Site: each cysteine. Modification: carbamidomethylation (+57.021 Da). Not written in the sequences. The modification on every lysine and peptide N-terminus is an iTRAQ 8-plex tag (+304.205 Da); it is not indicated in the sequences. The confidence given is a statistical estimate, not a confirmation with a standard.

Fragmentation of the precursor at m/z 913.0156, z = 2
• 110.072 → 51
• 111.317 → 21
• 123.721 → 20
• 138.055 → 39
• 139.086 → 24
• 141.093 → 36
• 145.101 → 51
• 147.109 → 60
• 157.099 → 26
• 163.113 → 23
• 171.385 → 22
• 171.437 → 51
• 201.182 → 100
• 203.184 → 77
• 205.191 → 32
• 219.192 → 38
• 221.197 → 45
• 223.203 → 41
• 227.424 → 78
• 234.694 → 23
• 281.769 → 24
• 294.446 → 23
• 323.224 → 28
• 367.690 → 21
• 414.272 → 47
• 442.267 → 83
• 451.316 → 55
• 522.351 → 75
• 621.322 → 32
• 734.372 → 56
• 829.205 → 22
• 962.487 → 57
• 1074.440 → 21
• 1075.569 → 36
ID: HYEVEILDAK 0.99
Formula: C69[13C]14H133N19[15N]2O24
Monoisotopic mass: 1824.0243 Da
Precursor mass error: -4.2 ppm
Backbone bonds with an ion: 6 of 9
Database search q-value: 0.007
Neutral mass: 1824.017 Da
Order not shown by the fragments: Y2-E3, V4-E5, L7-D8
Fragment assignments:
* 110.072 = imm H
* 414.272 = a1
* 442.267 = b1
* 451.316 = y1
* 522.351 = y2
* 734.372 = b3
* 962.487 = b5
* 1075.569 = b6

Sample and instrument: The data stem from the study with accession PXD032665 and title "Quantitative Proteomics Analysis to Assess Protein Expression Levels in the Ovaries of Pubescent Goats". The sample originates from Capra hircus. The sample: strain: Anhui white goat; material: ovary; itraq mix: prepubertal and pubertal ovaries. Proteolytic enzyme: trypsin. The instrument was Q Exactive HF.